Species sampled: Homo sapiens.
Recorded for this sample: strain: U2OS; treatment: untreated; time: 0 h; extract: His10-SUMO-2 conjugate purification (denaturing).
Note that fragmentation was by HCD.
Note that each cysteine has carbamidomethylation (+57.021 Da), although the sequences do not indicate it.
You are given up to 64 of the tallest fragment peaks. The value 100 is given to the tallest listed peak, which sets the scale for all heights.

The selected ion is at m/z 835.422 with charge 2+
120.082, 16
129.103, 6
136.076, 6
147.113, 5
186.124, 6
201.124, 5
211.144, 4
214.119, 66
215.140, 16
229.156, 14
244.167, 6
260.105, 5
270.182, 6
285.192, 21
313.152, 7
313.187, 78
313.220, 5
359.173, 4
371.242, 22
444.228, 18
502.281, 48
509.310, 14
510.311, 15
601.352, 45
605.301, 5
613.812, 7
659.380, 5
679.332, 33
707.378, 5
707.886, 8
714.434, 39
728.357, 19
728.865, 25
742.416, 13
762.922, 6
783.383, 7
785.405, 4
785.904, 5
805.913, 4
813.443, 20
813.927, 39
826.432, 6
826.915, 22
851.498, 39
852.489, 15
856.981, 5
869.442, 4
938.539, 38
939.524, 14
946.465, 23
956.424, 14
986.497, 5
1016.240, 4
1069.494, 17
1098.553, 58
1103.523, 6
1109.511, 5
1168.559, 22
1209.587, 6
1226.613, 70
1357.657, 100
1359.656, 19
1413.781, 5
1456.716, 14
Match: [+43.0058]-GLVMQCSHLVMRPV
Probability correct: 99%
Also possible: none found
Formula: C70H120N22O19S3
Monoisotopic mass: 1668.8262 Da
Cleavages seen: 12 of 13
Organism: Homo sapiens
Annotation:
| m/z | ion |
|---|---|
| 186.124 | a2 |
| 214.119 | b2 |
| 215.140 | y2 |
| 260.105 | internal-MQ |
| 285.192 | a3 |
| 313.187 | b3 |
| 359.173 | internal-VMQ |
| 371.242 | y3 |
| 444.228 | b4 |
| 502.281 | y4 |
| 601.352 | y5 |
| 605.301 | y10-NH3++ |
| 613.812 | y10++ |
| 679.332 | y11++ |
| 714.434 | y6 |
| 728.357 | b12++ |
| 728.865 | y12++ |
| 785.405 | y13++ |
| 785.904 | y13++ M+1 |
| 826.915 | parent-NH3++ |
| 851.498 | y7 |
| 938.539 | y8 |
| 956.424 | b8 |
| 1069.494 | b9 |
| 1098.553 | y9 |
| 1168.559 | b10 |
| 1209.587 | y10-NH3 |
| 1226.613 | y10 |
| 1357.657 | y11 |
| 1456.716 | y12 |